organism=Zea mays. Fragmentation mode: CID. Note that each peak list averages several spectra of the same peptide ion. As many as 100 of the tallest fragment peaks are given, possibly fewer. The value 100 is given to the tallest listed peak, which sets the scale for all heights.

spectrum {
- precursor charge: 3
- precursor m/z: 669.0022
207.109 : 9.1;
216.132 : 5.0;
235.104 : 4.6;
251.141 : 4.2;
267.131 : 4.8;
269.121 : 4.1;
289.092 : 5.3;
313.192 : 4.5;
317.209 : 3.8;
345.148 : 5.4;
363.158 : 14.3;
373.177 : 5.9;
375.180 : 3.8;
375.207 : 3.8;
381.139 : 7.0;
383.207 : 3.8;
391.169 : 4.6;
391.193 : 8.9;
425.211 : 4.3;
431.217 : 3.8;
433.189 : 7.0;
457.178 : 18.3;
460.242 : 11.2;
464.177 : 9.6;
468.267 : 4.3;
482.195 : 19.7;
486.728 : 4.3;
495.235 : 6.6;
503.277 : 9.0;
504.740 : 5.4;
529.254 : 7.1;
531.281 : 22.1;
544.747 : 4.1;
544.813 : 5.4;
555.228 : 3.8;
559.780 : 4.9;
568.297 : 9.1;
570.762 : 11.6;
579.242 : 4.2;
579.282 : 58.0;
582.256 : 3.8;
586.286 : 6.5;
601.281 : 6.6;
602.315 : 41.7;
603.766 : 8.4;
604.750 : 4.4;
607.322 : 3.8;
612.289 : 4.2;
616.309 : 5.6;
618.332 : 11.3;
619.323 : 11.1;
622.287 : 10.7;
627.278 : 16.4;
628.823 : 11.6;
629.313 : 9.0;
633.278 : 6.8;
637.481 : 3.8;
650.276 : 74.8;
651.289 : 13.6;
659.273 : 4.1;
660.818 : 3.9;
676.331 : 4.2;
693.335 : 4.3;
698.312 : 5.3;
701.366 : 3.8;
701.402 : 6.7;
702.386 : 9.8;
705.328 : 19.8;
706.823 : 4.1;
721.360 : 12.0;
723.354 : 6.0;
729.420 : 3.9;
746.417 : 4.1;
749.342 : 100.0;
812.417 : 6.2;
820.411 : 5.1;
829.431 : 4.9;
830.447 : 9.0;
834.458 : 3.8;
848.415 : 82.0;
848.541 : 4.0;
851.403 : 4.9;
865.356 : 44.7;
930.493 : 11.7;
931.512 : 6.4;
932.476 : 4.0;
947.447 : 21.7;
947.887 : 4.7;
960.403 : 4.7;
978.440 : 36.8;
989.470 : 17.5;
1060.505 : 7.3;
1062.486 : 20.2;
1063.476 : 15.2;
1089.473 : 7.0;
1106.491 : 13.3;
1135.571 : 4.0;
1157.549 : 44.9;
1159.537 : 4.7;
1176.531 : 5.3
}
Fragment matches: y5 460.242, y6 +A 531.281, y7 +A 602.315, y8 +V 701.402, y9 +Q 829.431, y10 +C(cam) 989.470, y10^2 495.235, y11 +A 1060.505, y12 +P 1157.549, y12^2 579.282, y13^2 +V 628.823, b4 381.139, b5 +T 482.195, b6 +P 579.242, b7 +A 650.276, b8 +V 749.342, b8^2 375.180, b9 +V 848.415, b12 +PAC(cam) 1176.531, y9-17 812.417, y10-17^2 486.728, y12-17^2 570.762, b5-18 464.177, b14-18^2 693.335, a7 622.287, a8 721.360, a9 820.411, internal-C(cam)Q 289.092, internal-PAC(cam)Q 457.178, internal-PAC(cam)QVA 627.278, b7 isotope 651.289
Best match: HGADTPAVVPAC(cam)QVAAGGAQK - 99%
Modified residues: carbamidomethylation on C12 | Elemental formula: C84H137N27O28S | Theoretical neutral mass: 2003.9847 Da | Intensity explained: 55% | Cleavages seen: 13 of 20 | Order not fixed by the main ion series: H1-D4, G17-K21